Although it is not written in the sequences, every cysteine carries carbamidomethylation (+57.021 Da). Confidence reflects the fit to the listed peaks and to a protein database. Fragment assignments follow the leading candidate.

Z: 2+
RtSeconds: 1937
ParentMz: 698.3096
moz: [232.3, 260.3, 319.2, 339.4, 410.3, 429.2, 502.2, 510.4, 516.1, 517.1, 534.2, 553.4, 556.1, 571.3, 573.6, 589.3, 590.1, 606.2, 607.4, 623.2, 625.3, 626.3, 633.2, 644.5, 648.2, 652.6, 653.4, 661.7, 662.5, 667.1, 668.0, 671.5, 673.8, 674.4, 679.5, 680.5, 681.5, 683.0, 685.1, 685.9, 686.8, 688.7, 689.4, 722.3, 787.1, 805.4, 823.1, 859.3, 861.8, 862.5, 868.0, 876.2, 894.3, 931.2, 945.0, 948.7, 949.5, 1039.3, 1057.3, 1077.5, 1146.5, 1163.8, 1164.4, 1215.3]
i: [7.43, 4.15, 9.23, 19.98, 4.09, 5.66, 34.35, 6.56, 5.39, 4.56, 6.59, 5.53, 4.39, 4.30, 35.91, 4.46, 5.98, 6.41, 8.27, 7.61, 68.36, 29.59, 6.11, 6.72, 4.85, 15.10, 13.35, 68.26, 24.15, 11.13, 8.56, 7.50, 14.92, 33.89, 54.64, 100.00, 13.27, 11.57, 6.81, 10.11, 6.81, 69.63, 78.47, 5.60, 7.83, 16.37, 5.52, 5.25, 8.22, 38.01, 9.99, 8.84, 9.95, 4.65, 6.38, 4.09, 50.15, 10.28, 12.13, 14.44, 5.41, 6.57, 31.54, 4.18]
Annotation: 339.4 is y3 +GTR(+6.02), 502.2 is y4 +Y, 573.6 is y5 +A, 674.4 is y6 +T, 805.4 is y7 +M, 862.5 is y8 +G, 949.5 is y9 +S, 1077.5 is y10 +Q, 1164.4 is y11 +S, 232.3 is b2 +CA, 319.2 is b3 +S, 534.2 is b5 +QS, 722.3 is b7 +GM, 823.1 is b8 +T, 894.3 is b9 +A, 1057.3 is b10 +Y, 1215.3 is b12 +GT, 1146.5 is y11-H2O, 429.2 is b4-H2O, 516.1 is b5-H2O, 876.2 is b9-H2O, 1039.3 is b10-H2O, 689.4 is p-H2O^2
ID: CASQSGMTAYGTR(+6.02), 0.99
PTMs: a heavy SILAC label on R13
Theoretical neutral mass: 1394.6014 Da
Error: +2.3 ppm
Cleavages seen: 10 of 12
Organism: Mus musculus
Neutral mass: 1394.605 Da

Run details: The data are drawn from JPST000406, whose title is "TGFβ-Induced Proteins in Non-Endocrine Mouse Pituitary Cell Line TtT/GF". Sample organism: Mus musculus. Sample details: strain: TtT/GF; material: cultured cells; silac mix: vehicle (light) and TGFβ (heavy); fraction: fraction 21. Enzyme: trypsin. Instrument of acquisition: LTQ Orbitrap. Fragments were measured at unit resolution, so match them within 0.5 m/z.